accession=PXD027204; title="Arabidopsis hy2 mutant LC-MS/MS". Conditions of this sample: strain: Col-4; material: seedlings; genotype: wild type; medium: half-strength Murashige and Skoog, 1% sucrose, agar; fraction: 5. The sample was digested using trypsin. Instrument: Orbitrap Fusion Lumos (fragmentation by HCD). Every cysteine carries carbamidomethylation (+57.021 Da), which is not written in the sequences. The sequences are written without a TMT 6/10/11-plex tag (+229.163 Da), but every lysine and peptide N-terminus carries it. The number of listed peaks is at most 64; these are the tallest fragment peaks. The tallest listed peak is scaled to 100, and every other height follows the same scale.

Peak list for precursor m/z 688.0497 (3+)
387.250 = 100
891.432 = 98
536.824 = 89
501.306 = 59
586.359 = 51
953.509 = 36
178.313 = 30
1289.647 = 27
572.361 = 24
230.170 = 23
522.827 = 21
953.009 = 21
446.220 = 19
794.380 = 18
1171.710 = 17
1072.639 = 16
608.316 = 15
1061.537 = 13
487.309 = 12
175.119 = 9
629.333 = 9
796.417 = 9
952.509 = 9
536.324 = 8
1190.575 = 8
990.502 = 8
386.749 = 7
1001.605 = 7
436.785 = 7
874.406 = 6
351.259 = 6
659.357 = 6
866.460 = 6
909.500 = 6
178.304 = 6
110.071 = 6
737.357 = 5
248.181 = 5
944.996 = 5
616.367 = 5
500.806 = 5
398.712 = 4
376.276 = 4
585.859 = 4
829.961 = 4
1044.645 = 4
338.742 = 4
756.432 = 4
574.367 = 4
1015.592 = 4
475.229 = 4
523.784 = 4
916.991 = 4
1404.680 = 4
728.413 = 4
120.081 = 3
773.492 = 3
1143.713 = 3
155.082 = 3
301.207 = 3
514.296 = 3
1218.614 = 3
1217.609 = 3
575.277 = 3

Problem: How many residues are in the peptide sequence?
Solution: 15 residues long.

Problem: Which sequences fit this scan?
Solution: AKDVEAVPGEGFQTR
Conf.: 0.99

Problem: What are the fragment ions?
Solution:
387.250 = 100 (b3^2)
891.432 = 98 (y8)
536.824 = 89 (b6^2)
501.306 = 59 (b5^2)
586.359 = 51 (b7^2)
953.509 = 36 (unknown)
178.313 = 30 (unknown)
1289.647 = 27 (y12)
572.361 = 24 (int(KDV))
230.170 = 23 (whole tag)
522.827 = 21 (unknown)
953.009 = 21 (unknown)
446.220 = 19 (y8^2)
794.380 = 18 (y7)
1171.710 = 17 (b7)
1072.639 = 16 (b6)
608.316 = 15 (y5)
1061.537 = 13 (y10)
487.309 = 12 (unknown)
175.119 = 9 (y1)
629.333 = 9 (unknown)
796.417 = 9 (unknown)
952.509 = 9 (unknown)
536.324 = 8 (unknown)
1190.575 = 8 (y11)
990.502 = 8 (y9)
386.749 = 7 (unknown)
1001.605 = 7 (b5)
436.785 = 7 (b4^2)
874.406 = 6 (y8-NH3)
351.259 = 6 (unknown)
659.357 = 6 (unknown)
866.460 = 6 (unknown)
909.500 = 6 (unknown)
178.304 = 6 (unknown)
110.071 = 6 (unknown)
737.357 = 5 (y6)
248.181 = 5 (unknown)
944.996 = 5 (unknown)
616.367 = 5 (unknown)
500.806 = 5 (unknown)
398.712 = 4 (unknown)
376.276 = 4 (unknown)
585.859 = 4 (unknown)
829.961 = 4 (b12^2)
1044.645 = 4 (a6)
338.742 = 4 (unknown)
756.432 = 4 (b11^2)
574.367 = 4 (unknown)
1015.592 = 4 (unknown)
475.229 = 4 (unknown)
523.784 = 4 (unknown)
916.991 = 4 (unknown)
1404.680 = 4 (y13)
728.413 = 4 (unknown)
120.081 = 3 (immonium F)
773.492 = 3 (b3)
1143.713 = 3 (a7)
155.082 = 3 (int(PG))
301.207 = 3 (b1)
514.296 = 3 (unknown)
1218.614 = 3 (unknown)
1217.609 = 3 (unknown)
575.277 = 3 (unknown)

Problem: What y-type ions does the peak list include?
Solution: y1, y5, y6, y7, y8, y9, y10, y11, y12 and y13.

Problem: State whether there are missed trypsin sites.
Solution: Missed sites: 1, after K2.

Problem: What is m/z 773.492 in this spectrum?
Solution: m/z 773.492 corresponds to b3, i.e. the first 3 residues (AKD), charge 1+.

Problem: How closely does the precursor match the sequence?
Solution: Calc. m/z 688.0493, error +0.6 ppm.